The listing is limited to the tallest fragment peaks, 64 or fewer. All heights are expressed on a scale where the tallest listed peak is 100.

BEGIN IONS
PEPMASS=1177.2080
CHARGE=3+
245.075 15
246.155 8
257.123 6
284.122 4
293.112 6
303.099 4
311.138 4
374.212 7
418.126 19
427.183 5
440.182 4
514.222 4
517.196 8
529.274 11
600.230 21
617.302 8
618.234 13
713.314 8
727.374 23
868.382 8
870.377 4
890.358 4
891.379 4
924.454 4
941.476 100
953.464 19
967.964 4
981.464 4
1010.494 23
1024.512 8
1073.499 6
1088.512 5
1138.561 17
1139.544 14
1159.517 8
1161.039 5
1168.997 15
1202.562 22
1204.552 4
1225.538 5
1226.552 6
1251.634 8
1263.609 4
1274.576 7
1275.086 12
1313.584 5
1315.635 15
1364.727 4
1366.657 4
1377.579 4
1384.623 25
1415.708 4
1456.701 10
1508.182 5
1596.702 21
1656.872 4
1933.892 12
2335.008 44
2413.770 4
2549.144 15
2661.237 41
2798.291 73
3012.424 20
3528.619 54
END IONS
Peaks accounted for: no assignments
Best candidate: unidentified

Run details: Biological source: Rattus norvegicus. Sample details: material: bone marrow mesenchymal stem cells (lysate); pull-down: IgG control; extract: immunoprecipitate. The proteins were cleaved with trypsin. Measurements were performed with Q Exactive as the instrument. Note that fragments of known charge are reported as if singly charged.